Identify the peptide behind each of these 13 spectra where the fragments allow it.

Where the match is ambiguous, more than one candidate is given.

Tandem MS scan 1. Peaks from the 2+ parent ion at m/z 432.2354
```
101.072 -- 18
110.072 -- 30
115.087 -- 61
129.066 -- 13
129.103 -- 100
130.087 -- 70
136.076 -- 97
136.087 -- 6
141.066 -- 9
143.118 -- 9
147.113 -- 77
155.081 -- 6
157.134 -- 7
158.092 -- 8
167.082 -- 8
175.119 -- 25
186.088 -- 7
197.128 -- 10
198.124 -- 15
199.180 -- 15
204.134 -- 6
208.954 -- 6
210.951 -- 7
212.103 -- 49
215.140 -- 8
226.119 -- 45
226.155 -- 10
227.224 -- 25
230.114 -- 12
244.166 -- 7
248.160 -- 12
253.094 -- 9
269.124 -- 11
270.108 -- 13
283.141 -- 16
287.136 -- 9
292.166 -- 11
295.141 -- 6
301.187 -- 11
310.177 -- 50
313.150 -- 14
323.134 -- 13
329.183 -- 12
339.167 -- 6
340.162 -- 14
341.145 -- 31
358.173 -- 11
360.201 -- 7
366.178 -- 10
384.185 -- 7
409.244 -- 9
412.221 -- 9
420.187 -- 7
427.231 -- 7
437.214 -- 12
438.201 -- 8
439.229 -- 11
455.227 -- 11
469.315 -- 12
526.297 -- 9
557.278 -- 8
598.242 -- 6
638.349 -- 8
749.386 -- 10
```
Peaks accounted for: 101.072 is immonium Q, 129.103 is y1-18, 130.087 is y1-17, 136.076 is immonium Y, 147.113 is y1, 198.124 is a2, 212.103 is int GTA-18, 226.119 is b2, 230.114 is int GTA, 269.124 is int QGT-18, 283.141 is b3, 287.136 is int QGT, 292.166 is y2-18, 310.177 is y2, 329.183 is int GTAV, 358.173 is int QGTA, 366.178 is b4-18, 384.185 is b4, 409.244 is y3, 427.231 is a5, 437.214 is b5-18, 438.201 is b5-17, 455.227 is b5, 638.349 is y6, 749.386 is y7-17
Best hit: PQGTAVYK
Match confidence: 99%

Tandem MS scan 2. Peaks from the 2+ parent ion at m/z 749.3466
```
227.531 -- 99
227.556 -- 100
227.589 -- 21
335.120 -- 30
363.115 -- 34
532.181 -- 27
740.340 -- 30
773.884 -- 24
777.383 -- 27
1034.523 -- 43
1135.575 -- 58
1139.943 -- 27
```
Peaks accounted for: 335.120 is a4, 363.115 is b4, 740.340 is precursor-18(2+), 777.383 is y6, 1034.523 is y9, 1135.575 is y10
Best hit: C(+45.99)GGVTSGLTEQLMR
Match confidence: 60%

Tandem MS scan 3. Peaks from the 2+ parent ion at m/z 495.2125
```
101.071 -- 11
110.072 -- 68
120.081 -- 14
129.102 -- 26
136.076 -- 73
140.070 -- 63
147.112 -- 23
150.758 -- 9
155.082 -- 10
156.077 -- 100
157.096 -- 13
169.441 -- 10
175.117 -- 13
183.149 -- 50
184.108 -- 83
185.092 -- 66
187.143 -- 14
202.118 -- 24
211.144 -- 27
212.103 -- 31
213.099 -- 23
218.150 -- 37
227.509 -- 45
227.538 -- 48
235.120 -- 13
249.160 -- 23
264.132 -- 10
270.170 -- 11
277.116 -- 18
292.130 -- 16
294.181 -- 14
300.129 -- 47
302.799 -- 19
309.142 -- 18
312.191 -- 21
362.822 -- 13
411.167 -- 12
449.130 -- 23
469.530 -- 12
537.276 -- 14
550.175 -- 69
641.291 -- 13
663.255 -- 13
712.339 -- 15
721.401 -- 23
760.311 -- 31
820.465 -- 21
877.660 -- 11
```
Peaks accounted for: 101.071 is a1, 110.072 is immonium H, 156.077 is y1, 202.118 is a2, 212.103 is b2-18, 213.099 is y2, 294.181 is int TPL-18, 300.129 is y3, 312.191 is int TPL, 449.130 is y4, 550.175 is y5, 663.255 is y6, 760.311 is y7
Best hit: QTPLTC(+45.99)SGH
Match confidence: 99%

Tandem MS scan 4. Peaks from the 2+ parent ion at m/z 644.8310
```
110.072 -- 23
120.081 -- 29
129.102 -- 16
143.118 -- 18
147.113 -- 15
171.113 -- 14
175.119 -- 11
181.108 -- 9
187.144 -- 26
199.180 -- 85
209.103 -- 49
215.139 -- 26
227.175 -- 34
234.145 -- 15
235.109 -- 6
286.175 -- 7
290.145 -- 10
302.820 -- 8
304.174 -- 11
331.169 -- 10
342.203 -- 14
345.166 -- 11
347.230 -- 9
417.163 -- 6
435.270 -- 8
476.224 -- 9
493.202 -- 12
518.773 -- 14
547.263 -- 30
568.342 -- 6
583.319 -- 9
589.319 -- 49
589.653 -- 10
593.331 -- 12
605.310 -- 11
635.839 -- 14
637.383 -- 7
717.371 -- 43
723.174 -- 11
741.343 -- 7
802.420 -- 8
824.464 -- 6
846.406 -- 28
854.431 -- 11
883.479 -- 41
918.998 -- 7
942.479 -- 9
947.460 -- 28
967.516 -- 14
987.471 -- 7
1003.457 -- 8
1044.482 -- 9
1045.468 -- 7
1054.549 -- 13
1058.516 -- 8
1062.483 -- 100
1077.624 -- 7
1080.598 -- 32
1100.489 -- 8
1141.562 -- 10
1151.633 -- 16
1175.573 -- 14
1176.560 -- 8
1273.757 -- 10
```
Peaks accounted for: 175.119 is y1, 199.180 is a2, 227.175 is b2, 290.145 is y2, 342.203 is b3, 417.163 is int DTEA, 476.224 is y3, 547.263 is y4, 717.371 is y6, 846.406 is y7, 947.460 is y8, 1044.482 is y9-18, 1045.468 is y9-17, 1062.483 is y9, 1175.573 is y10
Best hit: ILDTEAVAWDR
Match confidence: 99%

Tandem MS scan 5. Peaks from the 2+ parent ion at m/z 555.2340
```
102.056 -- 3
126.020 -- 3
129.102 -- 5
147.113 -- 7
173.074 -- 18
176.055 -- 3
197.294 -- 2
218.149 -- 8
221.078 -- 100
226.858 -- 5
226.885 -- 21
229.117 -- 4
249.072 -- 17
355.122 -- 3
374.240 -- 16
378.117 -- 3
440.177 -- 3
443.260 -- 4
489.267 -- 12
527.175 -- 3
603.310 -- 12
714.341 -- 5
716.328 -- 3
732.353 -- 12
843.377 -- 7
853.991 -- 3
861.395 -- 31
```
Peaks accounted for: 102.056 is immonium E, 129.102 is y1-18, 147.113 is y1, 218.149 is y2, 221.078 is a2, 229.117 is int VE, 249.072 is b2, 374.240 is y4, 378.117 is b3, 489.267 is y5, 603.310 is y6, 714.341 is y7-18, 732.353 is y7, 843.377 is y8-18, 861.395 is y8
Best hit: C(+45.99)VEENN(+0.98)GVAK
Match confidence: 98%

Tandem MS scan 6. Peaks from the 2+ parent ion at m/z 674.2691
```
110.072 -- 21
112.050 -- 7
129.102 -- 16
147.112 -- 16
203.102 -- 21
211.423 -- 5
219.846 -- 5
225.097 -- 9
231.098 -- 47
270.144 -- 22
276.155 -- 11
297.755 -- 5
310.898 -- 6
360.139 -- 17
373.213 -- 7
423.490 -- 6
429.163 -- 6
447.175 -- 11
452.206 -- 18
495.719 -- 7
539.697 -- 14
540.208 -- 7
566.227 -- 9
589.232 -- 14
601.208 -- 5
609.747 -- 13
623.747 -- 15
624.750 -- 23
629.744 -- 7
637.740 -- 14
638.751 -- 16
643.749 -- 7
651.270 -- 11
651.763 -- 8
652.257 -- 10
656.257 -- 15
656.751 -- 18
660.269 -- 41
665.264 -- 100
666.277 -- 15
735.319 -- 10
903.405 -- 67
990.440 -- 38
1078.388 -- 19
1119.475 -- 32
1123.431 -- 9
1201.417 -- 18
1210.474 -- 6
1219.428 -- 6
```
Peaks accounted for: 110.072 is immonium H, 129.102 is y1-18, 147.112 is y1, 225.097 is b2, 276.155 is y2, 360.139 is int TEE, 447.175 is y7-18(2+), 566.227 is b5, 601.208 is b10(2+), 665.264 is precursor-18(2+), 1123.431 is y9, 1201.417 is b10, 1210.474 is y10
Best hit: HSDPEM(+15.99)TEEEK
Match confidence: 25%

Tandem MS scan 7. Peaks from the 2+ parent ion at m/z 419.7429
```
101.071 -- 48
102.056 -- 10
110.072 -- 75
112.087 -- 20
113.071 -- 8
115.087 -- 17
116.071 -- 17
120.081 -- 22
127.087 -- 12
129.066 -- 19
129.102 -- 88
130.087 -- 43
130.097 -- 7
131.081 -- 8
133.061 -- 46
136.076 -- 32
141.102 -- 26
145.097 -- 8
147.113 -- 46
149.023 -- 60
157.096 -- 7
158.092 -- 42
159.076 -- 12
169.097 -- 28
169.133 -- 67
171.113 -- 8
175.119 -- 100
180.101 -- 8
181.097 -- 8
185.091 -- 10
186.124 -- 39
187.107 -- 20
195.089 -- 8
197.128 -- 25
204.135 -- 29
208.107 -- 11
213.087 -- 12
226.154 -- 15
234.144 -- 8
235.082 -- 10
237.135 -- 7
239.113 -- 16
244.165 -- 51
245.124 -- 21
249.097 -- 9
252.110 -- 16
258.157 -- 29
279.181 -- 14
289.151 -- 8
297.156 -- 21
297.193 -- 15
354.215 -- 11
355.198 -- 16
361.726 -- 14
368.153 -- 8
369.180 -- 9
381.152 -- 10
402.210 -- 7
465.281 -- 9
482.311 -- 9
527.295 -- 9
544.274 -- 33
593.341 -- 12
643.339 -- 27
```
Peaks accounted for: 101.071 is immonium Q, 133.061 is y1, 226.154 is b2, 279.181 is b3-18, 297.193 is b3, 465.281 is b5, 593.341 is b6
Best hit: KPAPAQLN
Match confidence: 65%

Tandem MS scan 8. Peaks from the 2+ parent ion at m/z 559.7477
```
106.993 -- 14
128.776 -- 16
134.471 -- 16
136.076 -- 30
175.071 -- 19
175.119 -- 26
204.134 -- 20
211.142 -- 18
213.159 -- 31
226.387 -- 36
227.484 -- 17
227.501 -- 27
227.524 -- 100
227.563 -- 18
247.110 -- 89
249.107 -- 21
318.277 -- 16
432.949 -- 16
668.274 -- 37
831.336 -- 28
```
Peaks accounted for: 136.076 is immonium Y, 175.071 is b2, 204.134 is y2, 668.274 is y6, 831.336 is y7
Best hit: SSLYC(+45.99)SDIGK
Match confidence: 90%

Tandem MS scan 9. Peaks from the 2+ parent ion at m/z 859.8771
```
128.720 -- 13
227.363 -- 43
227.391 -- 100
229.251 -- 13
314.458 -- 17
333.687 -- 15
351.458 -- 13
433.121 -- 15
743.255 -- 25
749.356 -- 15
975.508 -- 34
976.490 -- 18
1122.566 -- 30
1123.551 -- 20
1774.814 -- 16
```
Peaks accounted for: 433.121 is b4, 743.255 is b6, 975.508 is y8, 1122.566 is y9
Best hit: C(+45.99)GPEYFPEC(+45.99)LNLIK at M+1
Match confidence: 60%

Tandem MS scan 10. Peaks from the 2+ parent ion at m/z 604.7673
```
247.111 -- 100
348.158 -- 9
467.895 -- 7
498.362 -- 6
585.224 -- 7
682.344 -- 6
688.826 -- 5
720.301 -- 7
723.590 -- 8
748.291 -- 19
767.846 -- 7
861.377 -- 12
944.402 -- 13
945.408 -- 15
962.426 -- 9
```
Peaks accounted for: 247.111 is y2, 348.158 is y3, 585.224 is b5, 720.301 is a6, 748.291 is b6, 861.377 is b7, 944.402 is b8-18, 945.408 is b8-17, 962.426 is b8
Best hit: IC(+45.99)ANHYITPM
Match confidence: 80%

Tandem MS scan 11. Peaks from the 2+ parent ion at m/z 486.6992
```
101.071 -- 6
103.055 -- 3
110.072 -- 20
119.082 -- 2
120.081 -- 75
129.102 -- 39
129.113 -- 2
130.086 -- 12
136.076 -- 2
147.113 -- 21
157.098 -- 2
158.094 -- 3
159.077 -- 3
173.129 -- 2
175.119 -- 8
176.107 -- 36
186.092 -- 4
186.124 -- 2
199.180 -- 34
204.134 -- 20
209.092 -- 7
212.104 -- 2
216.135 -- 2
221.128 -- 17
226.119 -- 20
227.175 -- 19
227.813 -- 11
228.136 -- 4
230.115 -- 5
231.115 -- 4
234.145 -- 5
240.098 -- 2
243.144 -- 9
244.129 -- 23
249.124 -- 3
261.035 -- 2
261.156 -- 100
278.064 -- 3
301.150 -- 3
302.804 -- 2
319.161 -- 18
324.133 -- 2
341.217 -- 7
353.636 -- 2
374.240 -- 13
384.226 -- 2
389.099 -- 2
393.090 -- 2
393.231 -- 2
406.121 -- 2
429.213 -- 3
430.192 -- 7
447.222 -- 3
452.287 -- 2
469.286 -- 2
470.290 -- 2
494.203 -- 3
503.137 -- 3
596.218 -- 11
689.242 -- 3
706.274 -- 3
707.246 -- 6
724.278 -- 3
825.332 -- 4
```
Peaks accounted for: 101.071 is immonium Q, 120.081 is immonium F, 129.102 is y1-18, 130.086 is y1-17, 147.113 is y1, 186.124 is y2-18, 204.134 is y2, 221.128 is a2, 231.115 is b2-18, 249.124 is b2, 301.150 is y3-18, 319.161 is y3, 393.090 is int C(+45.99)QN(+0.98), 406.121 is int QC(+45.99)Q, 429.213 is y4-18, 430.192 is y4-17, 447.222 is y4, 596.218 is y5, 707.246 is y6-17, 724.278 is y6, 825.332 is y7
Best hit: FTQC(+45.99)QN(+0.98)GK
Match confidence: 99%

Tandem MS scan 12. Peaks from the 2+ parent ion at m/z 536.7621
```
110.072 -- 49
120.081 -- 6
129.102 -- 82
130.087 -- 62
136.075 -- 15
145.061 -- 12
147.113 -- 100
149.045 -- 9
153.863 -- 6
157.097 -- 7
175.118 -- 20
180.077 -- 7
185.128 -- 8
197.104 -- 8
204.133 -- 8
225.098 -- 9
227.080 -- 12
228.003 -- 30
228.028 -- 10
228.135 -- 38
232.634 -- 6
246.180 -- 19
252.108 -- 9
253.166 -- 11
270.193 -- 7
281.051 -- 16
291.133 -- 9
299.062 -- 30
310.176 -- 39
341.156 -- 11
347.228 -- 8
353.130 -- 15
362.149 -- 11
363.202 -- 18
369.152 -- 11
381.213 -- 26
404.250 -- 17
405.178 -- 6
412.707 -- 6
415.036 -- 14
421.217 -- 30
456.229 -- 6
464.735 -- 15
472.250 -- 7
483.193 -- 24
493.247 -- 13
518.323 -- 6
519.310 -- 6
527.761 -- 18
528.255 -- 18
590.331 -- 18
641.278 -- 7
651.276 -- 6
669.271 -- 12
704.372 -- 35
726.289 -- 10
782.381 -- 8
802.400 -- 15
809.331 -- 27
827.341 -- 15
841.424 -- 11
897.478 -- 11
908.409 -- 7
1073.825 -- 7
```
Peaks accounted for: 110.072 is immonium H, 129.102 is y1-18, 130.087 is y1-17, 145.061 is b2, 147.113 is y1, 197.104 is int SH-28, 225.098 is int SH, 246.180 is y2, 252.108 is int HN, 341.156 is a4, 347.228 is y3, 369.152 is b4, 404.250 is y4, 412.707 is y7-17(2+), 421.217 is y7(2+), 456.229 is y8-17(2+), 464.735 is y8(2+), 483.193 is b5, 493.247 is y9(2+), 527.761 is precursor-18(2+), 528.255 is precursor-17(2+), 590.331 is y5, 641.278 is a6, 669.271 is b6, 704.372 is y6, 726.289 is b7, 809.331 is b8-18, 827.341 is b8, 841.424 is y7, 908.409 is b9-18
Best hit: SGSHNWGTVK
Match confidence: 99%

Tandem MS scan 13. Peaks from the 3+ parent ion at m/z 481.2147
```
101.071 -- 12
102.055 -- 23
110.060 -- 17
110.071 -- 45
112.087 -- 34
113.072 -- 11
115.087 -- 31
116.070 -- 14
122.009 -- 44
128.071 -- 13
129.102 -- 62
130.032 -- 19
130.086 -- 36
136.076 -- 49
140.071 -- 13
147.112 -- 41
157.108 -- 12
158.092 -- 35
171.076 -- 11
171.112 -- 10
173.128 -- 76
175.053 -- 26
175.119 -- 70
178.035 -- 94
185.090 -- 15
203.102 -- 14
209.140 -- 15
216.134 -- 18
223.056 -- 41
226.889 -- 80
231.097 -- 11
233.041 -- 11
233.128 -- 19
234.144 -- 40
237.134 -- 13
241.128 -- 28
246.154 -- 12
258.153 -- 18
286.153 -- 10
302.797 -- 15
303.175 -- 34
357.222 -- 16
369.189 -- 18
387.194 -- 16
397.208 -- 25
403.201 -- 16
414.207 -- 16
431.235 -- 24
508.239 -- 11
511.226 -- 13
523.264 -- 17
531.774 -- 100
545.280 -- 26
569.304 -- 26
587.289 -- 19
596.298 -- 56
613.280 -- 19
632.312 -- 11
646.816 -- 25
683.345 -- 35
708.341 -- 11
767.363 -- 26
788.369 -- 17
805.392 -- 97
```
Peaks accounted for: 101.071 is immonium Q, 102.055 is immonium E, 112.087 is immonium R-17, 122.009 is a1, 136.076 is immonium Y, 157.108 is y1-18, 158.092 is y1-17, 175.119 is y1, 223.056 is a2, 233.041 is b2-18, 246.154 is y2, 286.153 is y3-17, 303.175 is y3, 403.201 is y7(2+), 414.207 is y4-17, 431.235 is y4, 523.264 is y9-17(2+), 531.774 is y9(2+), 545.280 is y5, 587.289 is y10-18(2+), 596.298 is y10(2+), 646.816 is y11(2+), 708.341 is y6, 788.369 is y7-17, 805.392 is y7
Best hit: C(+45.99)TETRPYNQGAR
Match confidence: 99%

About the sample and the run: Organism(s): Homo sapiens. The study introduces a peroxisome-targeted 3XHA epitope tag (PEROXO-Tag) and an anti-HA immunoprecipitation workflow for rapid isolation of peroxisomes from HEK293T cells, characterised by proteomics. Conditions of this sample: strain: HEK293T; material: whole-cell lysate; extract: none (whole-cell digest); pool: Control-PEROXO and HA-PEROXO cells combined, high pH fractionated. Proteins were subjected to digestion with trypsin. The data come from Q Exactive HF-X.